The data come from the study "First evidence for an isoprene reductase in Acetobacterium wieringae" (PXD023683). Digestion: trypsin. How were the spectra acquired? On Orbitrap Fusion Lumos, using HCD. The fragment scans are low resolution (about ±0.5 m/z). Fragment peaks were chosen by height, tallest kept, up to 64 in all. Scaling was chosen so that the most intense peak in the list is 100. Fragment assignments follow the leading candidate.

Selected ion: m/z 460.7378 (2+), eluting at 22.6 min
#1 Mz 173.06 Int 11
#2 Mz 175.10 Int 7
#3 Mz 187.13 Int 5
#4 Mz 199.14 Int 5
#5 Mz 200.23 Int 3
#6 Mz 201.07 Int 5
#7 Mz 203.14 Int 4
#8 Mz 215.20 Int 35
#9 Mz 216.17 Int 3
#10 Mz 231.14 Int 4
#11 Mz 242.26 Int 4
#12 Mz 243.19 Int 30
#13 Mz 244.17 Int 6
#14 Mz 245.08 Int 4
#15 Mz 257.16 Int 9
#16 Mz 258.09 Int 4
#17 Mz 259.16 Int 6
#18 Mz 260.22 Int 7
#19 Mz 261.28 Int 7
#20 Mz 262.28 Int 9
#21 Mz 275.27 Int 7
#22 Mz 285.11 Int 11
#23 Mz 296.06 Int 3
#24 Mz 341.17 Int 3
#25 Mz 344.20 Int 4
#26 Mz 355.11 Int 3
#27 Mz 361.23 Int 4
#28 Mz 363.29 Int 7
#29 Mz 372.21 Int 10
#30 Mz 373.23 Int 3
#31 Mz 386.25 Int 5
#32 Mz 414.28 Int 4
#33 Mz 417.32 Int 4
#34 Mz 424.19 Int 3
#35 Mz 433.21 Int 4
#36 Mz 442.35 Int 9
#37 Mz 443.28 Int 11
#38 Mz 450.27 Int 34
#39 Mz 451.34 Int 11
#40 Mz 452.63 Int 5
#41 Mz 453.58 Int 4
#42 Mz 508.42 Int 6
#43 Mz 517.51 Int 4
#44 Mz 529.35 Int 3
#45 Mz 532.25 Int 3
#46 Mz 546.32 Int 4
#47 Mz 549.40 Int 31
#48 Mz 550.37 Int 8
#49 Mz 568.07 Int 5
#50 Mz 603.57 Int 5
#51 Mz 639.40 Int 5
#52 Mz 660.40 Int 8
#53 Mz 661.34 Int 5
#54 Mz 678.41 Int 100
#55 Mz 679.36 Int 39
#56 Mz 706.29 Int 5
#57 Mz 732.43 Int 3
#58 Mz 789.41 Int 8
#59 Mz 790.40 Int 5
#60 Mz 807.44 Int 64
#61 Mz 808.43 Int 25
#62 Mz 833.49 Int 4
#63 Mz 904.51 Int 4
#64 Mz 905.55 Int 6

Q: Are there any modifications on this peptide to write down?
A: Modifications to report: none.

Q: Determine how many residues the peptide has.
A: The peptide is 8 residues long.

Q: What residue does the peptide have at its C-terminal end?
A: R, that is, arginine.

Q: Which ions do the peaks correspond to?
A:
| m/z | ion |
|---|---|
| 175.10 | y1 |
| 262.28 | y2 |
| 363.29 | y3 |
| 450.27 | y4 |
| 549.40 | y5 |
| 678.41 | y6 |
| 807.44 | y7 |
| 243.19 | b2 |
| 372.21 | b3 |
| 433.21 | y4-17 |
| 660.40 | y6-18 |
| 789.41 | y7-18 |
| 215.20 | a2 |
| 344.20 | a3 |
| 443.28 | a4 |
| 373.23 | b3 isotope |
| 451.34 | y4 isotope |
| 550.37 | y5 isotope |
| 679.36 | y6 isotope |
| 808.43 | y7 isotope |

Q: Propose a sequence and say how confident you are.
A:
- IEEVSTSR	99%

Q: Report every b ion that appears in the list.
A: b2 and b3.

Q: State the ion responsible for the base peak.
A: At m/z 678.41 the ion is y6, which denotes the last 6 residues (EVSTSR), charge 1+.

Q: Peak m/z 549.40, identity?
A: m/z: 549.40 | Ion: y5 | Description: the last 5 residues (VSTSR), charge 1+